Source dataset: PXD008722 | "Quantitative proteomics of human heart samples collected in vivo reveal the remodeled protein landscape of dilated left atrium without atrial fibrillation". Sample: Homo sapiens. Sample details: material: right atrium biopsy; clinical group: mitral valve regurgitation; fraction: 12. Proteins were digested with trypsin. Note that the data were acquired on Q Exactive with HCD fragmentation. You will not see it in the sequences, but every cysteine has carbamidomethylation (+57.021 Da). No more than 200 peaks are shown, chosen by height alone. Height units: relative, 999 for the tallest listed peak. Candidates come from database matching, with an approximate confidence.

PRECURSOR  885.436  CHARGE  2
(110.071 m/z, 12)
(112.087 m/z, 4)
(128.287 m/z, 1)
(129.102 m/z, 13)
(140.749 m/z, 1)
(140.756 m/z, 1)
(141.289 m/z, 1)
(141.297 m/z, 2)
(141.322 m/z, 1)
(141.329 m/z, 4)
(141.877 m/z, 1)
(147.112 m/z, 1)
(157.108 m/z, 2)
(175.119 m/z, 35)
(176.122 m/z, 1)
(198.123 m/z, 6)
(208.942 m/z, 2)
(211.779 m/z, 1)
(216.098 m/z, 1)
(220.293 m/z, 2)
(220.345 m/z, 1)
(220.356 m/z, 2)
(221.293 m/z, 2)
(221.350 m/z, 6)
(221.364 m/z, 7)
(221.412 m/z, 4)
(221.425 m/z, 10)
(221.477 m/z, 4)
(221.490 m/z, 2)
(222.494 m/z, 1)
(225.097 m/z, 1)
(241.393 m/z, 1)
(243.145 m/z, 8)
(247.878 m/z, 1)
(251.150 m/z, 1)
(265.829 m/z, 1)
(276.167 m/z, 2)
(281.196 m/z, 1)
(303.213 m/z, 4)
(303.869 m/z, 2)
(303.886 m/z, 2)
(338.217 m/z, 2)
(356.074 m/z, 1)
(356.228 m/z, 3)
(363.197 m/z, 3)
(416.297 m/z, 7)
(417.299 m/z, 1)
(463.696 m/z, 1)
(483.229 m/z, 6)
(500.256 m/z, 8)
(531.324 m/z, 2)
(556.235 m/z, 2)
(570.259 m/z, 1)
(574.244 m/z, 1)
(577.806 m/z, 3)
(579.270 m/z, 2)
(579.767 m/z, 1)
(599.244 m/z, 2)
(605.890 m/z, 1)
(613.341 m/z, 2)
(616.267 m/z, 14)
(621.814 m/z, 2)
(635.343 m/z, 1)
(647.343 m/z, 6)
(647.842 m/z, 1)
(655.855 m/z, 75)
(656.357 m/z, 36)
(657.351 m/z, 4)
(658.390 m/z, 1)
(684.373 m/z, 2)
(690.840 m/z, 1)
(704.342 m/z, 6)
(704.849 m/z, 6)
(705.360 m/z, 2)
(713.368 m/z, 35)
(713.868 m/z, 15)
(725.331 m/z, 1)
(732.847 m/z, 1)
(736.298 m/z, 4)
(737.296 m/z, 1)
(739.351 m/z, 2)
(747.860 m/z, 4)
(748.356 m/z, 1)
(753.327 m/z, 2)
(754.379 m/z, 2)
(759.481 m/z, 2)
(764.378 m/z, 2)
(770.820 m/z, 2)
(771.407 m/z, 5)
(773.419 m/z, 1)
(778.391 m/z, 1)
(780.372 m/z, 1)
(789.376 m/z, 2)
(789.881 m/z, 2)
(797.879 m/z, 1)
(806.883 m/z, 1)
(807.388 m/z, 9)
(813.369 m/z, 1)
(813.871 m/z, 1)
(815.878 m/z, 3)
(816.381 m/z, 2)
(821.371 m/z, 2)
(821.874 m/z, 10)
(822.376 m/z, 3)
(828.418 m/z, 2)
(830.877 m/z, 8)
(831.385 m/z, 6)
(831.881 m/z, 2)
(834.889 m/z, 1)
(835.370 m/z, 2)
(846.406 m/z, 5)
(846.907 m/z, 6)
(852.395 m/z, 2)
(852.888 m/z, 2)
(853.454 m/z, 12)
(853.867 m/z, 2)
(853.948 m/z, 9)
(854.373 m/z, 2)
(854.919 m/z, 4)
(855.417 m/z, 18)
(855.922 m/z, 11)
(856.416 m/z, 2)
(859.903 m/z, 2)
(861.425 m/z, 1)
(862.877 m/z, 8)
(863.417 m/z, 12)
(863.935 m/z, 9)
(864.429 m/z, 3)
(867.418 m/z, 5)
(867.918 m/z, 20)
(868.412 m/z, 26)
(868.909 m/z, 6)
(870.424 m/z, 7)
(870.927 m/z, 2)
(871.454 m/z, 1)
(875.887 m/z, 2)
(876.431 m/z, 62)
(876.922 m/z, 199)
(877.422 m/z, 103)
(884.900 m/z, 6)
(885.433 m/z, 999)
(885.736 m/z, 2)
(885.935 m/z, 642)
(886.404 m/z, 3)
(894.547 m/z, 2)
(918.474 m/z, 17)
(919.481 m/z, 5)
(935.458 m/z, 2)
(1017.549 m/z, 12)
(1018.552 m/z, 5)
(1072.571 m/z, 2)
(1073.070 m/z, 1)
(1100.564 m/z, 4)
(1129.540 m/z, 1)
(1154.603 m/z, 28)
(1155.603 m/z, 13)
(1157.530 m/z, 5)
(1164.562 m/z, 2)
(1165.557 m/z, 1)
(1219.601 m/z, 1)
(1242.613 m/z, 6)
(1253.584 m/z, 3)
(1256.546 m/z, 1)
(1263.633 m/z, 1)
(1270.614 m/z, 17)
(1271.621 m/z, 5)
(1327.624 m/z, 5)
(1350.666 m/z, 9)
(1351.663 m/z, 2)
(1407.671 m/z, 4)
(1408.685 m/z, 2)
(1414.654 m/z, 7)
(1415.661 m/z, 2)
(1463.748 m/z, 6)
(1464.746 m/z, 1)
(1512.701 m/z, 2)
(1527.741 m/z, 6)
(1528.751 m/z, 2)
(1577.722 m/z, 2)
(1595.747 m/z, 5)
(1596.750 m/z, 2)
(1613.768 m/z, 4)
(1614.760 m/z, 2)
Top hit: NTEDRHVFSAIHSTR - very strong, 99%
Modifications: none
Calculated mass: 1768.8605 Da
Explained intensity: 84%
Bonds covered: 14 of 14
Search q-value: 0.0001
Source protein: Phosphorylase b kinase regulatory subunit alpha, liver isoform (PHKA2, P46019)
Residues: 683-697
Measured neutral mass: 1768.857 Da
Residues the ladder does not order: none
Identified fragments: 175.119 [y1], 276.167 [y2], 363.197 [y3], 500.256 [y4], 613.341 [y5], 684.373 [y6], 771.407 [y7], 918.474 [y8], 1017.549 [y9], 1154.603 [y10], 577.806 [y10^2], 655.855 [y11^2], 713.368 [y12^2], 828.418 [y14^2], 216.098 [b2], 616.267 [b5], 753.327 [b6], 852.395 [b7], 1157.530 [b10], 579.270 [b10^2], 1270.614 [b11], 1407.671 [b12], 704.342 [b12^2], 747.860 [b13^2], 1595.747 [b14], 157.108 [y1-H2O], 483.229 [y4-NH3], 754.379 [y7-NH3], 647.343 [y11-NH3^2], 599.244 [b5-NH3], 736.298 [b6-NH3], 835.370 [b7-NH3], 570.259 [b10-H2O^2], 1253.584 [b11-NH3], 789.376 [b14-H2O^2], 725.331 [a6], 1129.540 [a10], 1242.613 [a11], 876.431 [p-H2O^2], 876.922 [p-NH3^2], 885.433 [p^2], 225.097 [int. HS], 251.150 [int. IH], 110.071 [immonium H], 112.087 [immonium R-NH3], 176.122 [y1+i], 579.767 [b10^2+i], 647.842 [y11-NH3^2+i], 656.357 [y11^2+i], 704.849 [b12^2+i], 713.868 [y12^2+i], 737.296 [b6-NH3+i], 748.356 [b13^2+i], 789.881 [b14-H2O^2+i], 877.422 [p-NH3^2+i], 885.935 [p^2+i], 919.481 [y8+i], 1018.552 [y9+i], 1155.603 [y10+i], 1271.621 [b11+i], 1408.685 [b12+i], 1596.750 [b14+i]